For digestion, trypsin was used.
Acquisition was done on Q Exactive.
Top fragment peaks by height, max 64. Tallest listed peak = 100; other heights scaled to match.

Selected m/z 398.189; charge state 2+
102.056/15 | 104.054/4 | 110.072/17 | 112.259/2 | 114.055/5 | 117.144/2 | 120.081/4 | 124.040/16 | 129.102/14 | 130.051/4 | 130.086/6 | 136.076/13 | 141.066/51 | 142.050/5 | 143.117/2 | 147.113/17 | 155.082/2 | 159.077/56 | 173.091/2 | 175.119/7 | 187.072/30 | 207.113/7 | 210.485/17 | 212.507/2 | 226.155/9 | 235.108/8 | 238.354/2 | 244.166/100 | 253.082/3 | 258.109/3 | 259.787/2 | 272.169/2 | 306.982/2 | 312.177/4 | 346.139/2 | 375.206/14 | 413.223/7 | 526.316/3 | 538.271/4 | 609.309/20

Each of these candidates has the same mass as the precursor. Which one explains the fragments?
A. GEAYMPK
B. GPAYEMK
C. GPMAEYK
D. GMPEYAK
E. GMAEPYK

The answer is A, GEAYMPK. b and y ions matched in the spectrum: 7 for A, 2 for B, 2 for C, 1 for D and 1 for E.

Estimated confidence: 0.98
Peak labels: 244.166 [y2]; 159.077 [a2]; 187.072 [b2]; 609.309 [y5]; 147.113 [y1]; 102.056 [imm(E)]; 129.102 [y1-H2O]; 375.206 [y3]; 136.076 [imm(Y)]; 226.155 [y2-H2O]; 235.108 [internal-AY]; 207.113 [internal-AY-CO]; 130.086 [y1-NH3]; 538.271 [y4]; 104.054 [imm(M)]; 258.109 [b3]